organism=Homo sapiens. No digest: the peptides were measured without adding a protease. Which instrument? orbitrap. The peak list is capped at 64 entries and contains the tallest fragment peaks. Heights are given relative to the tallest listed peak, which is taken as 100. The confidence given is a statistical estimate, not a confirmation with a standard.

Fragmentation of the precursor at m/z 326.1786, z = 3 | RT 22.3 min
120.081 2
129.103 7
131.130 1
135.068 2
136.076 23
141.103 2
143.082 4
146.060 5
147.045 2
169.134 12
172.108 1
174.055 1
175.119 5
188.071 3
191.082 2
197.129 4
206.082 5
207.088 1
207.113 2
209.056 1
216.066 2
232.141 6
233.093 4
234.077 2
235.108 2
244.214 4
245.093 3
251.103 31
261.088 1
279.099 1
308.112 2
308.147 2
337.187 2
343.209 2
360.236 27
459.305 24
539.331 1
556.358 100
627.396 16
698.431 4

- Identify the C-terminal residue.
  Arginine (R)

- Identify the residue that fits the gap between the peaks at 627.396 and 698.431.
  Observed 71.035, residue mass 71.037, matched to alanine (A).

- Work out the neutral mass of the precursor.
  From (m/z − 1.00728) × 3 we get 975.514 Da.

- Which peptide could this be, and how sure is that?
  DYAAPVKGR
Confidence in the match: secure, 99%

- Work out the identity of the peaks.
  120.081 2 unassigned
129.103 7 unassigned
131.130 1 unassigned
135.068 2 unassigned
136.076 23 immonium Y
141.103 2 unassigned
143.082 4 internal AA
146.060 5 unassigned
147.045 2 unassigned
169.134 12 internal PV-CO
172.108 1 y3-NH3++
174.055 1 unassigned
175.119 5 y1
188.071 3 unassigned
191.082 2 unassigned
197.129 4 internal PV
206.082 5 unassigned
207.088 1 unassigned
207.113 2 internal YA-CO
209.056 1 unassigned
216.066 2 unassigned
232.141 6 y2
233.093 4 unassigned
234.077 2 unassigned
235.108 2 internal YA
244.214 4 unassigned
245.093 3 unassigned
251.103 31 a2
261.088 1 b2-H2O
279.099 1 b2
308.112 2 unassigned
308.147 2 unassigned
337.187 2 unassigned
343.209 2 y3-NH3
360.236 27 y3
459.305 24 y4
539.331 1 y5-NH3
556.358 100 y5
627.396 16 y6
698.431 4 y7